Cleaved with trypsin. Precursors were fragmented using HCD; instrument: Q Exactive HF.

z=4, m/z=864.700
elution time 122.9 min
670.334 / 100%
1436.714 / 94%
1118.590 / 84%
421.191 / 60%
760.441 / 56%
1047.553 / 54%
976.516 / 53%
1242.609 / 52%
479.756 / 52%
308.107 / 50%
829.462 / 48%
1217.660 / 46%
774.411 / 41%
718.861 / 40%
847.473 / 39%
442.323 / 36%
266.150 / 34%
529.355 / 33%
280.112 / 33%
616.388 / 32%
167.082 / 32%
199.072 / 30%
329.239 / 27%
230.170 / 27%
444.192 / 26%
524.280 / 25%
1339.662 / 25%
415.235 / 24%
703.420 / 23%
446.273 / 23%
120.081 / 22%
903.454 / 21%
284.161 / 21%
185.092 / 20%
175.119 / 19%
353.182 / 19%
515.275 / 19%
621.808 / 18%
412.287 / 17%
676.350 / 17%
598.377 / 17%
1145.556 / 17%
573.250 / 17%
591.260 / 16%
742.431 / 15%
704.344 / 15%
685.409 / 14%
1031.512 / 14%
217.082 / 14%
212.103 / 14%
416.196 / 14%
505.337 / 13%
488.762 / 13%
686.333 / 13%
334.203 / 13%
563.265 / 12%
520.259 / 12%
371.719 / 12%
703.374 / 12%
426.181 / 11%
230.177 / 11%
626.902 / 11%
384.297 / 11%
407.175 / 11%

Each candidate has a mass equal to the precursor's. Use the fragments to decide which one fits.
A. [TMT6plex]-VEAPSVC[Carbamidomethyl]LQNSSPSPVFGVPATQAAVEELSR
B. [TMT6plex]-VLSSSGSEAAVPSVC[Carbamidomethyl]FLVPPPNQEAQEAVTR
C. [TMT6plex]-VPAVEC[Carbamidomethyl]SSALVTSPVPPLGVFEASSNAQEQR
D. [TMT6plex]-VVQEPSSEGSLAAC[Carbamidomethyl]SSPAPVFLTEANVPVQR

The answer is B, [TMT6plex]-VLSSSGSEAAVPSVC[Carbamidomethyl]FLVPPPNQEAQEAVTR.

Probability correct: 99%
Identified fragments:
- 120.08: imm. F
- 167.08: int PS-H2O
- 175.12: y1
- 185.09: int PS
- 199.07: int SE-H2O
- 212.10: int PN
- 217.08: int SE
- 230.17: whole tag
- 266.15: int VPS-H2O
- 280.11: int C[Carbamidomethyl]F-CO
- 284.16: int VPS
- 308.11: int C[Carbamidomethyl]F
- 329.24: b1
- 407.18: int VC[Carbamidomethyl]F
- 421.19: int C[Carbamidomethyl]FL
- 442.32: b2
- 444.19: int PSVC[Carbamidomethyl]
- 446.27: y4
- 520.26: int VC[Carbamidomethyl]FL
- 529.36: b3
- 591.26: int PSVC[Carbamidomethyl]F
- 598.38: b4-H2O
- 616.39: b4
- 621.81: y11++
- 670.33: y12++
- 685.41: b5-H2O
- 703.37: y6
- 703.42: b5
- 704.34: int PSVC[Carbamidomethyl]FL
- 718.86: y13++
- 742.43: b6-H2O
- 760.44: b6
- 774.41: y7
- 829.46: b7-H2O
- 847.47: b7
- 903.45: y8
- 976.52: b8
- 1031.51: y9
- 1047.55: b9
- 1118.59: b10
- 1145.56: y10
- 1217.66: b11
- 1242.61: y11
- 1339.66: y12
- 1436.71: y13